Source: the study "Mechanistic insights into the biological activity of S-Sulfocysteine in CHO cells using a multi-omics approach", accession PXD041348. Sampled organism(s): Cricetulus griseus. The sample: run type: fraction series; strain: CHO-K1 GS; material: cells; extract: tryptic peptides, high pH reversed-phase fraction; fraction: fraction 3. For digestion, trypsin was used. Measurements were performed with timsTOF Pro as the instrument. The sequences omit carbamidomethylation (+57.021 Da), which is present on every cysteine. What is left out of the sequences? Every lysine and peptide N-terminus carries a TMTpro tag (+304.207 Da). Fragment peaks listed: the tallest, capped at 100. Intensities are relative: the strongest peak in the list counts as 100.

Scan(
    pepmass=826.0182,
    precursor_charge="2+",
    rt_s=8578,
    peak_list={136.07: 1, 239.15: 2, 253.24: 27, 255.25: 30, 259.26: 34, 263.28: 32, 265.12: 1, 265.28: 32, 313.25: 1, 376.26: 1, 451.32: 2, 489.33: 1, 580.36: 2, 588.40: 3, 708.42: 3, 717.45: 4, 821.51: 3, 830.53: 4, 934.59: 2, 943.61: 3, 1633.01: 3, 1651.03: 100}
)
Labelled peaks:
1651.03,precursor
830.53,b5
717.45,b4
821.51,y4
943.61,b6
708.42,y3
588.40,b3
580.36,y2
934.59,y5
451.32,y1
489.33,b2
376.26,b1
Best candidate: ALVELLQEK
Conf.: 90%
Mods: only the fixed ones
Chemical formula: C63[13C]14H133N13[15N]4O21
Precursor error: +0.3 ppm
Intensity explained: 44%
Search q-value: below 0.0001
Protein: Rho guanine nucleotide exchange factor 2 (Arhgef2, G3HGA3)
Species: Cricetulus griseus
Neutral mass: 1650.022 Da
Residues the ladder does not order: none